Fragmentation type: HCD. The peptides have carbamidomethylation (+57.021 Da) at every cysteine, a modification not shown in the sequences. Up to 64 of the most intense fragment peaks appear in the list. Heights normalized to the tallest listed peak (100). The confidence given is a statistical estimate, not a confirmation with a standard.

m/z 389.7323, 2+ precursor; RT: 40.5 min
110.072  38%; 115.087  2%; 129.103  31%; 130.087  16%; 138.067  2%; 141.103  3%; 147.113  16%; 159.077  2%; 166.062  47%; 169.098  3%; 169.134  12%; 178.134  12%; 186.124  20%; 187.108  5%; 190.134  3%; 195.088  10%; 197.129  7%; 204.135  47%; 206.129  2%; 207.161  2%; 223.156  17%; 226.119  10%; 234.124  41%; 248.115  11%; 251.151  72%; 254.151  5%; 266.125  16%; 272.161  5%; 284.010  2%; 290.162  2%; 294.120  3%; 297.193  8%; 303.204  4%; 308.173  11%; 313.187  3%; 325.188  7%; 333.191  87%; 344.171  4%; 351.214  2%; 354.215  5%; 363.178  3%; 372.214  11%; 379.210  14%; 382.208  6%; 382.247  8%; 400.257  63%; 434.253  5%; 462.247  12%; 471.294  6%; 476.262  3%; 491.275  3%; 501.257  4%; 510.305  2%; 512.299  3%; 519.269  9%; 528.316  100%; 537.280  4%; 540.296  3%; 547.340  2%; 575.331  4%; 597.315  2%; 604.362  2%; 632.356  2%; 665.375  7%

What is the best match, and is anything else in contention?
IHGAPVGK
Certainty: very high, 99%

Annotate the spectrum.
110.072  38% immonium H; 115.087  2% ?; 129.103  31% y1-H2O; 130.087  16% y1-NH3; 138.067  2% ?; 141.103  3% int(AP-CO); 147.113  16% y1; 159.077  2% ?; 166.062  47% ?; 169.098  3% int(AP); 169.134  12% int(PV-CO); 178.134  12% ?; 186.124  20% y2-H2O; 187.108  5% y2-NH3; 190.134  3% ?; 195.088  10% int(HG); 197.129  7% int(PV); 204.135  47% y2; 206.129  2% ?; 207.161  2% ?; 223.156  17% a2; 226.119  10% int(GAP); 234.124  41% ?; 248.115  11% ?; 251.151  72% b2; 254.151  5% int(PVG); 266.125  16% int(HGA); 272.161  5% ?; 284.010  2% ?; 290.162  2% b3-H2O; 294.120  3% ?; 297.193  8% ?; 303.204  4% y3; 308.173  11% b3; 313.187  3% ?; 325.188  7% int(GAPV); 333.191  87% y7²⁺; 344.171  4% ?; 351.214  2% a4; 354.215  5% ?; 363.178  3% int(HGAP); 372.214  11% ?; 379.210  14% b4; 382.208  6% ?; 382.247  8% y4-H2O; 400.257  63% y4; 434.253  5% ?; 462.247  12% ?; 471.294  6% y5; 476.262  3% b5; 491.275  3% ?; 501.257  4% ?; 510.305  2% ?; 512.299  3% ?; 519.269  9% ?; 528.316  100% y6; 537.280  4% ?; 540.296  3% ?; 547.340  2% a6; 575.331  4% b6; 597.315  2% ?; 604.362  2% a7; 632.356  2% b7; 665.375  7% y7